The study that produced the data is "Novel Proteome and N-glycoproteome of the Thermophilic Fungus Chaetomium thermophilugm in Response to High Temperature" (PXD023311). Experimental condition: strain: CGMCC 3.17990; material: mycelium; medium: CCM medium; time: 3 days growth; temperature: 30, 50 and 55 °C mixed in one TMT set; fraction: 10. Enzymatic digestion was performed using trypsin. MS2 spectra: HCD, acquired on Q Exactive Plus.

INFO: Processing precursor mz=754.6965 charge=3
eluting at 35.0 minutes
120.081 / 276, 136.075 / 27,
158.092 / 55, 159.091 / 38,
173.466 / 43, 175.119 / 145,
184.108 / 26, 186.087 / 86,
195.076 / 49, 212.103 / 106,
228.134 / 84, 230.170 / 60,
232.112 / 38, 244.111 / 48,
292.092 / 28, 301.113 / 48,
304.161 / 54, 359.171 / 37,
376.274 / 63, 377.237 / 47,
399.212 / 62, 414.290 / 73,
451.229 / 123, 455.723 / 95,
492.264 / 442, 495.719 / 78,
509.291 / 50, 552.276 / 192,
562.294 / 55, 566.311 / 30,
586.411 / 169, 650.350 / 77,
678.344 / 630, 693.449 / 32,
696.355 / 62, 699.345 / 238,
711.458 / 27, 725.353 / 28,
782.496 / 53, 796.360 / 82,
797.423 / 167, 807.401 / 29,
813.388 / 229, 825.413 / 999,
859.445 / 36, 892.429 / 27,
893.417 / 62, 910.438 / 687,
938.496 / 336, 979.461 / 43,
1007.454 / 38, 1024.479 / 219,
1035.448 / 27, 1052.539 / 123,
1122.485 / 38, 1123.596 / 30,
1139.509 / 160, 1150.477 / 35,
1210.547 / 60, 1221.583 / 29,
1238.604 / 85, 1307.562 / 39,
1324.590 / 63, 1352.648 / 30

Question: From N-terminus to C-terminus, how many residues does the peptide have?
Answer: 16 residues.

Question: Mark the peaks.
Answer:
120.081: F immonium
158.092: y1-NH3
159.091: W immonium
175.119: y1
184.108: internal NP-CO
186.087: internal NA
212.103: internal NP
228.134: internal LN
230.170: tag ion
301.113: internal NAD
304.161: y2
359.171: internal PNF
377.237: b1
451.229: y3
455.723: y7²⁺
492.264: b2
552.276: y4
650.350: a3
678.344: b3
699.345: y5
796.360: y6-NH3
797.423: a4
807.401: b4-H2O
813.388: y6
825.413: b4
892.429: y7-H2O
893.417: y7-NH3
910.438: y7
938.496: b5
1007.454: y8-NH3
1024.479: y8
1052.539: b6
1122.485: y9-NH3
1139.509: y9
1210.547: y10
1221.583: b8-NH3
1238.604: b8
1307.562: y11-NH3
1324.590: y11
1352.648: b9

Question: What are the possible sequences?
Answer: [TMT6plex]-FDWFLNADNPNFTFER
Chance of being right: 99%

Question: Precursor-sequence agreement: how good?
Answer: The deviation from the calculated m/z of 754.6988 is -3.0 ppm.